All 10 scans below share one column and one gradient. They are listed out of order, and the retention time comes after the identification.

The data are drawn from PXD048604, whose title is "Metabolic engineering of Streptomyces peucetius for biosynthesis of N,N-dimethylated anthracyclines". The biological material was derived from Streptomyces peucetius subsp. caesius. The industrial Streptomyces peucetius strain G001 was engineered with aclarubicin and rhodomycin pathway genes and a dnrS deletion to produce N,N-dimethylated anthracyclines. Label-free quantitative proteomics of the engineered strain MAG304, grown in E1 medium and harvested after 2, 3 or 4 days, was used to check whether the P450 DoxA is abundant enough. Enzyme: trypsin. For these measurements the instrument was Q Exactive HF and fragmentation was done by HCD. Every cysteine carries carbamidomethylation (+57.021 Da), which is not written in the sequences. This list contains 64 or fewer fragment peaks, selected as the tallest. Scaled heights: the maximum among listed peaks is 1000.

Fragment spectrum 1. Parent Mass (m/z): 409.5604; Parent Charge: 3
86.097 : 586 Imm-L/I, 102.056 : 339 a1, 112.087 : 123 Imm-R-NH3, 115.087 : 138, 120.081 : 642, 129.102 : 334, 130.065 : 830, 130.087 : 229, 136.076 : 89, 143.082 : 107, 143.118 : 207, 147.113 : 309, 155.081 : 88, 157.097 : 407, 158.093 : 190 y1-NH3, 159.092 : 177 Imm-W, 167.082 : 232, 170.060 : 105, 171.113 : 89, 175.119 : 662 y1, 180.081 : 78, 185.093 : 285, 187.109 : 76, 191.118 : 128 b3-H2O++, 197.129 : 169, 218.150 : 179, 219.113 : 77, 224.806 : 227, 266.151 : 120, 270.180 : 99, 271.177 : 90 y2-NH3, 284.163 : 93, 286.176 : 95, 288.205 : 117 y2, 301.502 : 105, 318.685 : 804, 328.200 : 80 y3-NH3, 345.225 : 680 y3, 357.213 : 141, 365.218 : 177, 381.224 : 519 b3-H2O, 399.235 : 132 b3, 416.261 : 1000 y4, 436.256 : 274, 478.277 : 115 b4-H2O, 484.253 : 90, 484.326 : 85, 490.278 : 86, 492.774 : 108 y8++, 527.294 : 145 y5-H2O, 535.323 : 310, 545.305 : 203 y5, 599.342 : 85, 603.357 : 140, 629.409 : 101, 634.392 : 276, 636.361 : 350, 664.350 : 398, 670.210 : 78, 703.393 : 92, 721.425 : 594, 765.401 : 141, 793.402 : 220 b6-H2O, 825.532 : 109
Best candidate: ELRPWEAGIR (0.99)
RT (min): 38.1

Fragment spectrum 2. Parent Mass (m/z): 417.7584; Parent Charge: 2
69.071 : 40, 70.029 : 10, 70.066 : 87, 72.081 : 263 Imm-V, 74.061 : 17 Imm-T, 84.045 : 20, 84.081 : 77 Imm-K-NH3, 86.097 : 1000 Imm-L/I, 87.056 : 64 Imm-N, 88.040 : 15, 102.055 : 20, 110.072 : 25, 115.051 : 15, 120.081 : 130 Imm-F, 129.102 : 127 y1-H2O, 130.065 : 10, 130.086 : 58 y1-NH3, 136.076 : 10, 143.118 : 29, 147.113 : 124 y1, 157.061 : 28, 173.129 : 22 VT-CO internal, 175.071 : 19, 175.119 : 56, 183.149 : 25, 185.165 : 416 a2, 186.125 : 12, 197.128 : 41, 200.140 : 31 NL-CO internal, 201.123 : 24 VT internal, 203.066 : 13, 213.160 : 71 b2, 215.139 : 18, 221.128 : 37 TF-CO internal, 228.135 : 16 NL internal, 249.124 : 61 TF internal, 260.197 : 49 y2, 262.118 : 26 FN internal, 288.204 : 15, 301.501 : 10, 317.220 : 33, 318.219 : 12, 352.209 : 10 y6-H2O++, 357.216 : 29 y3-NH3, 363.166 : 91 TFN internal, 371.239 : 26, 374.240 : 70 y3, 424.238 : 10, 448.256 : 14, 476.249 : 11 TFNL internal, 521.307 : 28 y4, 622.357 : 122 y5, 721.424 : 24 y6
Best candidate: IVTFNLK (0.99)
RT (min): 42.3

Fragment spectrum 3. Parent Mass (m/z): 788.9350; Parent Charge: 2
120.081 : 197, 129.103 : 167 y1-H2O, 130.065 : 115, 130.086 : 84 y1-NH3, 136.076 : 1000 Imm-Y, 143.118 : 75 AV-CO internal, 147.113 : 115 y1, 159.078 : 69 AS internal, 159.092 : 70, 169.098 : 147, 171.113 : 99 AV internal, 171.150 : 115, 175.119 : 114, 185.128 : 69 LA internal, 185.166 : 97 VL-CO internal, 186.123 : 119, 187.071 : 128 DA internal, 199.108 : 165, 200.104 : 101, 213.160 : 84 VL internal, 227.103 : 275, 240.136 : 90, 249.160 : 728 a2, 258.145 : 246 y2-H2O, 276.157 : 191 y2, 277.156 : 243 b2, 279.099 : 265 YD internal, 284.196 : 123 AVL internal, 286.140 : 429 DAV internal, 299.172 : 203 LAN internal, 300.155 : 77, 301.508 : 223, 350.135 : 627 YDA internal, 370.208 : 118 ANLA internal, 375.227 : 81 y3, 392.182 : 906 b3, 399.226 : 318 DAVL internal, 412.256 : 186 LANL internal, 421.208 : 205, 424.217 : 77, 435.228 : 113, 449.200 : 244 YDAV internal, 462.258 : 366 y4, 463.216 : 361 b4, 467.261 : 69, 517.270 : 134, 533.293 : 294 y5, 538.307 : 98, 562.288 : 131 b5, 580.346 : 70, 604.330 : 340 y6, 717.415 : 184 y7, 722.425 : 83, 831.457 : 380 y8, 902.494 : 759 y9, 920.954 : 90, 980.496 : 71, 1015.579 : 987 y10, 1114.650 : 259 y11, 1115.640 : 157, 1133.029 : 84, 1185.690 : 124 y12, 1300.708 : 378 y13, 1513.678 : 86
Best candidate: IYDAVLANLAASVEK (0.99)
RT (min): 63.7

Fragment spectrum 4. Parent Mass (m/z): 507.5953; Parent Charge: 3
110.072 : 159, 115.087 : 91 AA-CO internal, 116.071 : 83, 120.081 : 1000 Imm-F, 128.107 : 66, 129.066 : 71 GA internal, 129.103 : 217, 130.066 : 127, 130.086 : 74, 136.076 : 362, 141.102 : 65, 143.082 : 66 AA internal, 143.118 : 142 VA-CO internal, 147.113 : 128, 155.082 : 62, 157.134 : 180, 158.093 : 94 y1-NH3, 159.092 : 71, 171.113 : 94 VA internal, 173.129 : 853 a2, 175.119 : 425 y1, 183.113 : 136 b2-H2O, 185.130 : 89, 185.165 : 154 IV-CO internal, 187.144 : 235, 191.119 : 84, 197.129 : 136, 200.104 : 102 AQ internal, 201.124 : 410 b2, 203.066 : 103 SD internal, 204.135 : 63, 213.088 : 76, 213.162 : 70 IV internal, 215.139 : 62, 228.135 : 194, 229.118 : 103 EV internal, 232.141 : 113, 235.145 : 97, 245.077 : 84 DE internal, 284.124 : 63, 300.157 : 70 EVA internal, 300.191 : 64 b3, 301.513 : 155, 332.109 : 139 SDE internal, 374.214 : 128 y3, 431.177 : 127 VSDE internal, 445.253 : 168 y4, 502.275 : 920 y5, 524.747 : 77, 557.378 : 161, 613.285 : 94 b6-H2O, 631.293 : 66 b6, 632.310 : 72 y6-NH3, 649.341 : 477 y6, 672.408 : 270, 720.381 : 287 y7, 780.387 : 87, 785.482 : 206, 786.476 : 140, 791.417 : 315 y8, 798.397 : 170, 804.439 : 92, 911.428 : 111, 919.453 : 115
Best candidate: SIVSDEVAAFGAAQR (0.99)
RT (min): 50.4

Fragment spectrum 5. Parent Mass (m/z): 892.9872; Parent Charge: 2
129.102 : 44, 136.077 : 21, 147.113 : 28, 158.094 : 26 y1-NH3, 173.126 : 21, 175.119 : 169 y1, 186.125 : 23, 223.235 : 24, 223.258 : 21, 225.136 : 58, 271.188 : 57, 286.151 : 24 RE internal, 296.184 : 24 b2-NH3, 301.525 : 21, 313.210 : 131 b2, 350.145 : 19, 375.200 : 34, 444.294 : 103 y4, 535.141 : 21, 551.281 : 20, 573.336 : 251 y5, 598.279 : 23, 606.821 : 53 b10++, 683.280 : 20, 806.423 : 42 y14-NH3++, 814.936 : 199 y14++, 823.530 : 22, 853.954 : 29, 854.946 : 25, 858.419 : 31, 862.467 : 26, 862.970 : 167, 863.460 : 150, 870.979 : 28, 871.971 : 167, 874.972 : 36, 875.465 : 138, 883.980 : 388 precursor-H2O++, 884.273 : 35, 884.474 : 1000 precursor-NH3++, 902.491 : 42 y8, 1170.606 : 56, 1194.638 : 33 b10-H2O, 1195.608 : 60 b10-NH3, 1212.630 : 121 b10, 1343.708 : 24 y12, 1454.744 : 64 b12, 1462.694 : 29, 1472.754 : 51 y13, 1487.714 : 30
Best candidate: RREQLAETLDEIGVR (0.99)
RT (min): 42.1

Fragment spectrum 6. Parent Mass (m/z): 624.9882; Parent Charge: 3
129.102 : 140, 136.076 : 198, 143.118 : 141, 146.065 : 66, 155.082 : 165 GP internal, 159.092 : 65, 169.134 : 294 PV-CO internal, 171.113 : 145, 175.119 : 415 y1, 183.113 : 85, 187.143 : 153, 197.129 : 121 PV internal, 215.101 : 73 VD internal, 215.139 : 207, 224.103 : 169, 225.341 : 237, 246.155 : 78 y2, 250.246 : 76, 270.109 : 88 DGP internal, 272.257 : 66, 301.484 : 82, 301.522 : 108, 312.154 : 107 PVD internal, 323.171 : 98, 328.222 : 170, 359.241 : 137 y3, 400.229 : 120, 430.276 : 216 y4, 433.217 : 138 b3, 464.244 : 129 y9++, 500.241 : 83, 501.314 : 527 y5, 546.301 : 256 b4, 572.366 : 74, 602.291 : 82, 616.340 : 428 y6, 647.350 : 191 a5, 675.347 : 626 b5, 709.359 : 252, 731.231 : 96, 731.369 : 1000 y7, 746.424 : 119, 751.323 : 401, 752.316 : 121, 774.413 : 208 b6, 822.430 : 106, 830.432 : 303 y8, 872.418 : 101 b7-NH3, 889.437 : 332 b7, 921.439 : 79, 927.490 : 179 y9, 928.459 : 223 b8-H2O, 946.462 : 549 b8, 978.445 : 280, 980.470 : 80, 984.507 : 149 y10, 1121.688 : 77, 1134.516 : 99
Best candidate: RFELEVDGPVDDAALAR (0.99)
RT (min): 48.8

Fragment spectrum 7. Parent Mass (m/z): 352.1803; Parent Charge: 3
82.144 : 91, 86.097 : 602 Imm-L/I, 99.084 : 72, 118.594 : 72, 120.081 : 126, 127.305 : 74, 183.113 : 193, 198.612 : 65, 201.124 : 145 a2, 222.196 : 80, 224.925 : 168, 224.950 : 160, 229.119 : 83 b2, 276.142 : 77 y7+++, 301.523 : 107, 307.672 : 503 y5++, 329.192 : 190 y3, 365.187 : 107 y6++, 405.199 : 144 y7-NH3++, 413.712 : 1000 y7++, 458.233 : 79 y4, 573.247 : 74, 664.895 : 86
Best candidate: LDPDREPGR (0.99)
RT (min): 17.6

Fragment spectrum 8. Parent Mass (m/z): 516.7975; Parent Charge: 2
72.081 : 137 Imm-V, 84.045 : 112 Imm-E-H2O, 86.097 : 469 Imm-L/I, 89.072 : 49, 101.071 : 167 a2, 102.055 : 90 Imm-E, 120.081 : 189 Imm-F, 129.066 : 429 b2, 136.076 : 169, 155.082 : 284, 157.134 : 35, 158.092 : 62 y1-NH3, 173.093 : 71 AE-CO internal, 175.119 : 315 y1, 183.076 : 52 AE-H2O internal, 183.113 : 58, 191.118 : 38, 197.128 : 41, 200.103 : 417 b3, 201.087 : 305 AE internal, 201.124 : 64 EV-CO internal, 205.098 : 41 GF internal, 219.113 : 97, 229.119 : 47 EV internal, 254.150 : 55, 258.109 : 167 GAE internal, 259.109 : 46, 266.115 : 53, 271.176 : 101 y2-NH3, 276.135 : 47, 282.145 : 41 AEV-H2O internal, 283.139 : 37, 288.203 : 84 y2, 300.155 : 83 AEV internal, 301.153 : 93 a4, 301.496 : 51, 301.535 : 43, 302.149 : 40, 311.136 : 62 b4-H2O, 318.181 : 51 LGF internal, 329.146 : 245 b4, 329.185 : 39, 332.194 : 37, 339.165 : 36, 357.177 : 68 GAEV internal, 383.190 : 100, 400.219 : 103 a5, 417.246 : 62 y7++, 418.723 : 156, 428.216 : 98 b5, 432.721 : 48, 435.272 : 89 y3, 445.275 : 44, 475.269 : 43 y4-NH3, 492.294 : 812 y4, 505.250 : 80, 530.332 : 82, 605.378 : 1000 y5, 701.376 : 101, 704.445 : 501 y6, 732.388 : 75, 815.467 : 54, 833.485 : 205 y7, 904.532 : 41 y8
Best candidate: AGAEVLGFLR (0.99)
RT (min): 54.5

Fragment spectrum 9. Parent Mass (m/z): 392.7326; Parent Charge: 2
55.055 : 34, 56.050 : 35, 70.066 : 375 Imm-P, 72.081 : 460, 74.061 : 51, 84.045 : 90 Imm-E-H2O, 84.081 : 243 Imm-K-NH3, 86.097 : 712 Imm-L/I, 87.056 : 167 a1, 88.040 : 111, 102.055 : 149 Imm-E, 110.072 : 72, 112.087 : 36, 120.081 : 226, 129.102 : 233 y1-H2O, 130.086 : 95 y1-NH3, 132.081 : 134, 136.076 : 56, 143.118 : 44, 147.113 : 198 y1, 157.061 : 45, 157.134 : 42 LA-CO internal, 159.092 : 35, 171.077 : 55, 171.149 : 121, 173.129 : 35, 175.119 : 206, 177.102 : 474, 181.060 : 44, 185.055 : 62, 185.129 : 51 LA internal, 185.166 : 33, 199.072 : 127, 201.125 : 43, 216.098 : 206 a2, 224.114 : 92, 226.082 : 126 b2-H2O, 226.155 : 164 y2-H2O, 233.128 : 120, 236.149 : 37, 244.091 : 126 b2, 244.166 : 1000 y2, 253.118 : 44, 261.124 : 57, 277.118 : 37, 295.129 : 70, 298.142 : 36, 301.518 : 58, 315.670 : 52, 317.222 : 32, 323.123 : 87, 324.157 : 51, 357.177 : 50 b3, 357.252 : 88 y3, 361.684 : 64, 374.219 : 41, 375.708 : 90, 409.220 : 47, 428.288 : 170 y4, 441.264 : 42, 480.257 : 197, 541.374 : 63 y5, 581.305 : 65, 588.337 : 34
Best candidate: NELAIPK (0.98)
RT (min): 31.5

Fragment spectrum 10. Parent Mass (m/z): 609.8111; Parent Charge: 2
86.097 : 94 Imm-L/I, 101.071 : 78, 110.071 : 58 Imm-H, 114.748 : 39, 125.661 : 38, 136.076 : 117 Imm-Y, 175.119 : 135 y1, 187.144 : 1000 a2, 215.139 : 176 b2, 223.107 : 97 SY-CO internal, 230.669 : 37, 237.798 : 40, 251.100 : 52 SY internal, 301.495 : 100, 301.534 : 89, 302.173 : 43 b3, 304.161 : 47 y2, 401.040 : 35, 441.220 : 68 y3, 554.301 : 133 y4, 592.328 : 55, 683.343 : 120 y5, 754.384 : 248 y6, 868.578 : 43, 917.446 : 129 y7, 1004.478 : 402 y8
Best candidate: TLSYAELHER (0.99)
RT (min): 29.0